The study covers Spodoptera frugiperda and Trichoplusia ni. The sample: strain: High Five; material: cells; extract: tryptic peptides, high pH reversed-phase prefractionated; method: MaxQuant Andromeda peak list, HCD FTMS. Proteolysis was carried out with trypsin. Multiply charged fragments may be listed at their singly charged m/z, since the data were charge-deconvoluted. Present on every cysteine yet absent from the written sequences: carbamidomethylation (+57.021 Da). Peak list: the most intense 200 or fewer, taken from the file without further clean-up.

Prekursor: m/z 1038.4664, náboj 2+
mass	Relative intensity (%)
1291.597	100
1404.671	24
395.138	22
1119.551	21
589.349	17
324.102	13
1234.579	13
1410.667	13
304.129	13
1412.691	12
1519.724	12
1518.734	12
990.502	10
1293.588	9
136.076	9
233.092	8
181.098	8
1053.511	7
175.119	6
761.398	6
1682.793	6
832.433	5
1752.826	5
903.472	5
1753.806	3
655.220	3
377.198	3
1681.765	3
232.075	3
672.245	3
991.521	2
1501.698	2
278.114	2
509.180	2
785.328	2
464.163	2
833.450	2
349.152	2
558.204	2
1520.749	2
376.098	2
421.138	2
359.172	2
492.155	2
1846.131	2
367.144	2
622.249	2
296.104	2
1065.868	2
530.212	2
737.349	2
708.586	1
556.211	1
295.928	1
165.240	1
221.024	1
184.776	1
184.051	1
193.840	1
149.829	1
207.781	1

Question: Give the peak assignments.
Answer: y1 at 175.119 | y3 at 377.198 | y5 at 589.349 | y7 at 761.398 | y8 at 832.433 | y9 at 903.472 | y10 at 990.502 | y11 at 1119.551 | y12 at 1234.579 | y13 at 1291.597 | y14 at 1404.671 | y15 at 1518.734 | y17 at 1752.826 | b2 at 324.102 | b3 at 395.138 | b4 at 558.204 | b5 at 672.245 | b6 at 785.328 | y15-NH3 at 1501.698 | b5-NH3 at 655.220 | a2 at 296.104 | a3 at 367.144 | int(CA) at 232.075 | int(YN) at 278.114 | int(AYN) at 349.152 | int(CAYN) at 509.180 | imm Y at 136.076 | y15 13C at 1519.724

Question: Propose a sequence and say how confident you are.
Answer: YCAYNIGDESAAGDLVAMR (almost certain)

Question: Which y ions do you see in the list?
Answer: y1, y3, y5, y7, y8, y9, y10, y11, y12, y13, y14, y15 and y17.

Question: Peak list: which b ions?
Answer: b2, b3, b4, b5 and b6.

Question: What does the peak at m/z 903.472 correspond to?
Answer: Peak at m/z 903.472, assigned y9: the last 9 residues (AAGDLVAMR), charge 1+.

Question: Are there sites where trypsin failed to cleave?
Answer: Count: 0.